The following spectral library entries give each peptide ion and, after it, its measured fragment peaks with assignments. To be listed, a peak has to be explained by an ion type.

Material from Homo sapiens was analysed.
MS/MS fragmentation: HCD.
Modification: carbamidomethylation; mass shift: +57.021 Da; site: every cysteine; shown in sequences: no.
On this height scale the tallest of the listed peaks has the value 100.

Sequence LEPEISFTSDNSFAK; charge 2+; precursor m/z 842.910
120.081 16 imm F
129.103 22 y1-H2O
147.113 7 y1
199.109 39 internal EP-CO
201.125 6 y2-NH3
215.140 18 a2
218.151 5 y2
227.104 100 internal EP
243.134 5 b2
312.192 4 a3
340.188 28 b3
365.220 4 y3
427.223 5 internal PEIS
452.253 7 y4
566.298 17 y5
721.848 6 y13²⁺
768.354 23 y7
869.407 39 y8
1016.470 27 y9
1103.507 68 y10
1216.589 29 y11
Reliability: almost certain, 99%